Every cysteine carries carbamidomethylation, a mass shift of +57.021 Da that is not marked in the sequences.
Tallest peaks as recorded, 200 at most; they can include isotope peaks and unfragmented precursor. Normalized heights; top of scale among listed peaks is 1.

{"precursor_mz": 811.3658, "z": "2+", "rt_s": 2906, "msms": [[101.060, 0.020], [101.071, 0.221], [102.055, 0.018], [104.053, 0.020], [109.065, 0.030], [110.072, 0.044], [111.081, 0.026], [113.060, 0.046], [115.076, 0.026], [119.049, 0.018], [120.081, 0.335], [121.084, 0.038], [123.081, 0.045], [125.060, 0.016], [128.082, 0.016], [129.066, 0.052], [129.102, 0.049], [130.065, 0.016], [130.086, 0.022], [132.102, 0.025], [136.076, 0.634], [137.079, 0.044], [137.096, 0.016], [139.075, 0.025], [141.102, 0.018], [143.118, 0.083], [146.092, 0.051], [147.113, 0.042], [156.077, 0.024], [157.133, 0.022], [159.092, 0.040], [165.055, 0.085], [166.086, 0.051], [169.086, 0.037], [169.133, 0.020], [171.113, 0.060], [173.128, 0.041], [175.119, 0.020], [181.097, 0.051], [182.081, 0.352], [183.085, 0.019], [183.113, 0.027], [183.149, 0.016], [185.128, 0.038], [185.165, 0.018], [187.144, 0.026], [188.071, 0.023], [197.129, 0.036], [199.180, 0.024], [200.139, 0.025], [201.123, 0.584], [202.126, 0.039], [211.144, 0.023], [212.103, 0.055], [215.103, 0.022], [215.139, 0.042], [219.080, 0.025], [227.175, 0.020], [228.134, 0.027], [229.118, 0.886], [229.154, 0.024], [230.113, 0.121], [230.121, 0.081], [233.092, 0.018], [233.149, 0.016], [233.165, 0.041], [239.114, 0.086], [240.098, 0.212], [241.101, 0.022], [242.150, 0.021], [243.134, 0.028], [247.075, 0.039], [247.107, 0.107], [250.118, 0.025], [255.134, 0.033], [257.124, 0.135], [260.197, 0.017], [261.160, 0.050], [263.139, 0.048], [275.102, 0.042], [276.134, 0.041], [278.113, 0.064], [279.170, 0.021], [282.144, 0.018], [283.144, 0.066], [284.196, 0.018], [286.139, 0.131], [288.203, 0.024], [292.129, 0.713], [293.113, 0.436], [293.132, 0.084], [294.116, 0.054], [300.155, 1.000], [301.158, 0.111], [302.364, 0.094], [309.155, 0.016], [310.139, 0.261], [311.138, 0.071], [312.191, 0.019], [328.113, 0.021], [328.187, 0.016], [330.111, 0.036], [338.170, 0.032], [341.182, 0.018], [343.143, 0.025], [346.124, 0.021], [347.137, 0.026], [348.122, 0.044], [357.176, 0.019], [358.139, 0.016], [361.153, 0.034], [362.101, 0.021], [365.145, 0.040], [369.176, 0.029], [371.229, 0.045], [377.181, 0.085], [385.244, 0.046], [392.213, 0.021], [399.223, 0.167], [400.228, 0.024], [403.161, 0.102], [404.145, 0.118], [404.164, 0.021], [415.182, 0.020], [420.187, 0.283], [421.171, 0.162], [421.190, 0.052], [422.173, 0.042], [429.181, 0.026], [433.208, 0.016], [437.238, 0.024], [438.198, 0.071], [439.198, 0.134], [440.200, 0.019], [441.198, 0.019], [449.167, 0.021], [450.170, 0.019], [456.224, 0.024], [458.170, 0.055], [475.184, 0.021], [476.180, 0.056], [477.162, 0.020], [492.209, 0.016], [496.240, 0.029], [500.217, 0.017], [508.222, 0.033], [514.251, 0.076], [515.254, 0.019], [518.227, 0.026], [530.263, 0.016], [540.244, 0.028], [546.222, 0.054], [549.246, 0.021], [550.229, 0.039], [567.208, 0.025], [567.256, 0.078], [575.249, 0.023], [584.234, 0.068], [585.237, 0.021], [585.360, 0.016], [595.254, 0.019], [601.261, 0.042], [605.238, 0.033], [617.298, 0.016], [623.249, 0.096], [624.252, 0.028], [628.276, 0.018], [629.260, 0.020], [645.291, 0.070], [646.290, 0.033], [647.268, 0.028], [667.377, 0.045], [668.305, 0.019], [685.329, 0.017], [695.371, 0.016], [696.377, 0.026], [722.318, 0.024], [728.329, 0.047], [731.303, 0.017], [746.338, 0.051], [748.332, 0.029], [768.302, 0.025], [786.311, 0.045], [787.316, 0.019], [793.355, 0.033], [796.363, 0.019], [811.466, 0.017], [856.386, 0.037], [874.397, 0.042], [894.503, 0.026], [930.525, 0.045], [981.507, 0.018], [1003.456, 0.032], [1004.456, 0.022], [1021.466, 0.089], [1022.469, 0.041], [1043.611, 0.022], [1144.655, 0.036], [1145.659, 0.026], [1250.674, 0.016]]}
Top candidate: DLAVDMTQFYQQY
Chance of being right: 0.99
PTMs: none | Elemental formula: C73H104N16O24S | Monoisotopic mass: 1620.7130 Da | Error: +2.5 ppm | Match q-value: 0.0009 | Measured neutral mass: 1620.717 Da | Residues the ladder does not order: D1-L2
Annotated peaks:
300.155 b3
229.118 b2
292.129 y2-H2O
136.076 Imm-Y
201.123 a2
293.113 y2-NH3
182.081 y1
120.081 Imm-F
420.187 y3-H2O
310.139 y2
101.071 Imm-Q
399.223 b4
421.171 y3-NH3
257.124 internal QQ
439.198 internal QFY
286.139 internal AVD
230.113 internal TQ
301.158 b3 M+1
1021.466 b9
377.181 internal TQF
293.132 y2-H2O M+1
143.118 internal AV-CO
230.121 b2 M+1
567.256 internal QFYQ
514.251 b5
438.198 y3
311.138 internal FY
645.291 b6
584.234 y4-NH3
283.144 internal FY-CO
171.113 internal AV
476.180 internal DMTQ
212.103 internal TQ-H2O
294.116 y2-NH3 M+1
421.190 y3-H2O M+1
746.338 b7
728.329 b7-H2O
371.229 a4
137.079 Imm-Y M+1
348.122 internal DMT
422.173 y3-NH3 M+1
874.397 b8
601.261 y4
276.134 internal QF
1022.469 b9 M+1
202.126 a2 M+1
247.075 internal DM
121.084 Imm-F M+1
185.128 internal LA
856.386 b8-H2O
330.111 internal DMT-H2O
361.153 internal MTQ
646.290 b6 M+1
508.222 internal MTQF
1003.456 b9-H2O
748.332 y5
496.240 b5-H2O
540.244 internal TQFY
219.080 internal DM-CO
343.143 internal MTQ-H2O
400.228 b4 M+1
215.103 internal VD
157.133 internal LA-CO
1004.456 b9-H2O M+1
585.237 y4-NH3 M+1
104.053 Imm-M
440.200 internal QFY M+1
515.254 b5 M+1
183.085 y1 M+1
284.196 internal LAV
282.144 b3-H2O
731.303 y5-NH3
617.298 a6

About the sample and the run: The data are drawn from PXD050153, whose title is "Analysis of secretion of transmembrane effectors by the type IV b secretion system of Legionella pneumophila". The sample material stems from Legionella pneumophila. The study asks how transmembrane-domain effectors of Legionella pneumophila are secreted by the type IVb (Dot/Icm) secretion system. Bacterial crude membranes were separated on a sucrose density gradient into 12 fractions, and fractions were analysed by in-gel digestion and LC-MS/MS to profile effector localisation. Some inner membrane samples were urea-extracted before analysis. Digestion of the proteins employed trypsin. The peptide ions were fragmented by HCD; the mass spectrometer was Q Exactive.